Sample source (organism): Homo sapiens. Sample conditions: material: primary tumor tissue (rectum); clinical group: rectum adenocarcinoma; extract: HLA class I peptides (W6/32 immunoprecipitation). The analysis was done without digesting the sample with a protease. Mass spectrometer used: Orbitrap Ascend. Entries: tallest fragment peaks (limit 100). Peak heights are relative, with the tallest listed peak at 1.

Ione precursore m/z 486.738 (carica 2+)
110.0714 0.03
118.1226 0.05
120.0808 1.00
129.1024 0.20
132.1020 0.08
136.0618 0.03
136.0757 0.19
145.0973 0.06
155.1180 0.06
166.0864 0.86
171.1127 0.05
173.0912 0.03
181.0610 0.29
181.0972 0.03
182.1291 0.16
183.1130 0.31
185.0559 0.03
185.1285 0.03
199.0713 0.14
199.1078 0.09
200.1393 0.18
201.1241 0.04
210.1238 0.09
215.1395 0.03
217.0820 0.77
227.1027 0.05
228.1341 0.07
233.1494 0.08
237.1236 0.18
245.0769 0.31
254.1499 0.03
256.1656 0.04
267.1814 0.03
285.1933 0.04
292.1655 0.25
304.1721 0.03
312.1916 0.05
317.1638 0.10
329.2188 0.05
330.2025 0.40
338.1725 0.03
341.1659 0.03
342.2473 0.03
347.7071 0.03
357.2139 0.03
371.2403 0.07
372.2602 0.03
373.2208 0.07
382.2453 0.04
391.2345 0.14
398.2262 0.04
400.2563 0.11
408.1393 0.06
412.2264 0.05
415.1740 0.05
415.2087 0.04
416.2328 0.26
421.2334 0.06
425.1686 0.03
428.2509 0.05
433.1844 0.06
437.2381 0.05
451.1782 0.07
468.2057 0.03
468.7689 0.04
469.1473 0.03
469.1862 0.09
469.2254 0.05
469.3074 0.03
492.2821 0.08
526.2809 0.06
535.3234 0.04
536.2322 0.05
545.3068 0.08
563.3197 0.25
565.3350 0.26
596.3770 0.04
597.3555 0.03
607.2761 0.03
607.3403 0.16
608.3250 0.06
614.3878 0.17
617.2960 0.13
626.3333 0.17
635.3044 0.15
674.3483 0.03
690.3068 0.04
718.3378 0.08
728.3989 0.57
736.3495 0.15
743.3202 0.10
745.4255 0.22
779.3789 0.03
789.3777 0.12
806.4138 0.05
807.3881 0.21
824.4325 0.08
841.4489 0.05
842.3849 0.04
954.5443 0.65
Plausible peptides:
#1 DEYKVTAF	99%
PTMs: none | Chemical formula: C45H65N9O15 | Theoretical neutral mass: 971.4600 Da | Intensity explained: 50% | Bonds covered: 6 of 7 | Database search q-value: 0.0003 | Protein match: ER membrane protein complex subunit 1 (EMC1, Q8N766) | Location: 645-652 | Neutral mass: 971.461 Da
Peak annotations:
120.0808 → imm(F)
136.0757 → imm(Y)
145.0973 → TA-CO internal
166.0864 → y1
173.0912 → TA internal
183.1130 → VT-H2O internal
201.1241 → VT internal
217.0820 → a2
237.1236 → y2
245.0769 → b2
292.1655 → YK internal
329.2188 → KVT internal
338.1725 → y3
391.2345 → YKV internal
400.2563 → KVTA internal
408.1393 → b3
437.2381 → y4
492.2821 → YKVT internal
536.2322 → b4
565.3350 → y5
617.2960 → b5-H2O
635.3044 → b5
718.3378 → b6-H2O
728.3989 → y6
736.3495 → b6
789.3777 → b7-H2O
807.3881 → b7